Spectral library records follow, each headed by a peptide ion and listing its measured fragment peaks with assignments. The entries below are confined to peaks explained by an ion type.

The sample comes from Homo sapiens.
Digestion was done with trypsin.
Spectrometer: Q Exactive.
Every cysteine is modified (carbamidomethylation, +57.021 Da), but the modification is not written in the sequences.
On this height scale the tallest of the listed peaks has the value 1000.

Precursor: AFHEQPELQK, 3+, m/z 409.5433
307.6769|1000 = y5^2
388.2555|699 = y3
147.1104|588 = y1
614.3576|560 = y5
110.0703|511 = H immonium
356.1721|481 = b3
499.2874|457 = y4-H2O
258.1443|456 = y2-NH3
485.2140|421 = b4
120.0813|389 = F immonium
517.2987|383 = y4
130.0844|287 = y1-NH3
191.1181|225 = a2
504.7596|210 = y8^2
395.1648|207 = internal HEQ
569.7750|192 = y9-NH3^2
496.2455|164 = y8-NH3^2
340.1861|162 = internal PEL
414.1765|158 = internal FHE
102.0544|156 = E immonium
542.2360|155 = internal FHEQ
338.1647|131 = b3-H2O
871.4479|109 = y7
355.6659|104 = b6^2
307.1424|80 = b5^2
822.3392|78 = b7-NH3
457.2208|78 = a4
839.3698|75 = b7
725.3864|70 = y6-NH3
420.1892|60 = b7^2
854.4269|57 = y7-NH3
595.2605|47 = b5-H2O
Chance of being right: 0.99